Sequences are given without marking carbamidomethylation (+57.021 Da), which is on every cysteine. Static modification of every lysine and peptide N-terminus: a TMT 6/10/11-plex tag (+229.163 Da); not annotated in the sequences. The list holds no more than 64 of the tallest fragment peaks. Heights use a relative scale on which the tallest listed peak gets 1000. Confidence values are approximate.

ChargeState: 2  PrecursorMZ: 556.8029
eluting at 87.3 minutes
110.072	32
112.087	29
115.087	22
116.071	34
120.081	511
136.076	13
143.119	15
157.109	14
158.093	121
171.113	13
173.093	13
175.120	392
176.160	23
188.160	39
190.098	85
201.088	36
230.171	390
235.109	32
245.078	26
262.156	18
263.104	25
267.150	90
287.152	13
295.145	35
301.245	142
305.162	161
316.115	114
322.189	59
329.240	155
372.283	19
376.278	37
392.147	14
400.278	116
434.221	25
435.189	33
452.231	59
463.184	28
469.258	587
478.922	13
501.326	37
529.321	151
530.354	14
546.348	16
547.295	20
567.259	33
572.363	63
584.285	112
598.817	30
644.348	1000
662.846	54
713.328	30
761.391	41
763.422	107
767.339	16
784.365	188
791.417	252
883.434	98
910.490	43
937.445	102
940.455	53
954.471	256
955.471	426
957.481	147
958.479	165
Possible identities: {"VAEDFFR": "confident"}
Elemental formula: C49[13C]4H78N11[15N]O14 | Share of listed intensity explained: 72% | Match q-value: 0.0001 | Protein match: ATP phosphoribosyltransferase (hisG, B8FP18) | Location: 133-139
Ions assigned:
m/z 175.120: y1
m/z 322.189: y2
m/z 469.258: y3
m/z 584.285: y4
m/z 713.328: y5
m/z 784.365: y6
m/z 329.240: b1
m/z 400.278: b2
m/z 529.321: b3
m/z 644.348: b4
m/z 791.417: b5
m/z 157.109: y1-H2O
m/z 158.093: y1-NH3
m/z 305.162: y2-NH3
m/z 452.231: y3-NH3
m/z 567.259: y4-NH3
m/z 767.339: y6-NH3
m/z 301.245: a1
m/z 372.283: a2
m/z 501.326: a3
m/z 763.422: a5
m/z 173.093: int. AE-CO
m/z 201.088: int. AE
m/z 235.109: int. DF-CO
m/z 245.078: int. ED
m/z 263.104: int. DF
m/z 267.150: int. FF-CO
m/z 295.145: int. FF
m/z 316.115: int. AED
m/z 392.147: int. EDF
m/z 463.184: int. AEDF
m/z 112.087: R-NH3 immonium
m/z 120.081: F immonium
m/z 230.171: intact tag

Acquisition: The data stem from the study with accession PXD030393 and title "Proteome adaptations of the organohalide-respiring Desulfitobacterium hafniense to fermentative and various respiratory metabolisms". Source species: Desulfitobacterium hafniense DCB-2. Sample conditions: strain: DCB-2; material: cells; extract: OFF-Gel peptide fraction; fraction: 01. Digestion of the proteins employed trypsin. The instrument was Orbitrap Fusion Lumos, and the fragmentation method was HCD.